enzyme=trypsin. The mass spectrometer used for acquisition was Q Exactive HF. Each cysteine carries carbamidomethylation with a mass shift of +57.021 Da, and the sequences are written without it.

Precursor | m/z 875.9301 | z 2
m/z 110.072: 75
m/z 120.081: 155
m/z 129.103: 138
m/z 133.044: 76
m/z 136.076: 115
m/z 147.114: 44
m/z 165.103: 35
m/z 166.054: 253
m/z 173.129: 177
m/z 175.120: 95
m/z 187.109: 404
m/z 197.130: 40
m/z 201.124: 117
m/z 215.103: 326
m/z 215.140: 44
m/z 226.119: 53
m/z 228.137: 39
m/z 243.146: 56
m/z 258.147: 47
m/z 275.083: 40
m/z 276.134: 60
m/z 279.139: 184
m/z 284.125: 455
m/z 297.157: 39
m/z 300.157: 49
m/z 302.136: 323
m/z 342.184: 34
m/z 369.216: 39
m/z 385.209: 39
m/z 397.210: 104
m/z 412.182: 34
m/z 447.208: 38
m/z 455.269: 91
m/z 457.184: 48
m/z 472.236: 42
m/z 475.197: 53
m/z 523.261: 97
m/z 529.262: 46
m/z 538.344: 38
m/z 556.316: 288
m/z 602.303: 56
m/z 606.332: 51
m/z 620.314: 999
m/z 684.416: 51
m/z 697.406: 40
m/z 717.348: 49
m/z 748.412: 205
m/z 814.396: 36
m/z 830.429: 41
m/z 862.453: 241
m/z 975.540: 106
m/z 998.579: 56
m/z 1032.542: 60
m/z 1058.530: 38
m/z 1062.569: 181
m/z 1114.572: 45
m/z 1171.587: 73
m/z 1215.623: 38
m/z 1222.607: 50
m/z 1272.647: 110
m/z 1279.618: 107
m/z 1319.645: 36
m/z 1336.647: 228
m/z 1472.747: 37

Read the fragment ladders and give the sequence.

Precursor m/z 875.9301, charge 2+, neutral mass 1749.846 Da.

Stepping through the y ions from the C-terminus, beginning from water plus a proton (19.018):
y1 166.054: +147.036 = M(+15.99)
y2 279.139: +113.085 = L/I
y4 523.261: +244.122 = possibly F + P, or L/I + M
y5 620.314: +97.053 = P
y6 748.412: +128.098 = K
y7 862.453: +114.041 = N
y8 975.540: +113.087 = L/I
y9 1062.569: +87.029 = S
y10 1222.607: +160.038 = C(+57.02)
y11 1279.618: +57.011 = G
y12 1336.647: +57.029 = G
From the last y ion to the whole peptide (MH+): 414.21 = an open gap

b ions in order from the N-terminus, measured from a proton (1.007):
b2 215.103: +214.096 = possibly D + V
b3 302.136: +87.033 = S
b ion 529.262: +227.126 = possibly A + R, or L/I + N, or Q + V

From b 302.136, y 1336.647 and the neutral mass: 113.08 = L/I

The steps fix <214.096>SLGGCSLNKP<244.122>LM(ox), where a mass stands for residues that they leave open. L is written for L/I.

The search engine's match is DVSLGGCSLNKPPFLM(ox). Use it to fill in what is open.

Gap 214.096 -> DV (214.095)
Gap 244.122 -> PF (244.121)
Total: 1749.843 Da calculated, 1749.846 Da from the precursor.

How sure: secure
Explained peaks: 166.054: y1; 279.139: y2; 523.261: y4; 620.314: y5; 748.412: y6; 862.453: y7; 975.540: y8; 1062.569: y9; 1222.607: y10; 1279.618: y11; 1336.647: y12; 215.103: b2; 302.136: b3; 529.262: b6; 215.140: y2-CH4SO; 556.316: y5-CH4SO; 684.416: y6-CH4SO; 998.579: y9-CH4SO; 1215.623: y11-CH4SO; 1272.647: y12-CH4SO; 284.125: b3-H2O; 397.210: b4-H2O; 187.109: a2; 173.129: int(SL-CO); 201.124: int(SL); 228.137: int(LN); 243.146: int(NK); 258.147: int(SLG); 275.083: int(GGC); 342.184: int(PPF); 455.269: int(PPFL); 475.197: int(CSLN); 120.081: imm. F; 133.044: imm. C(cam)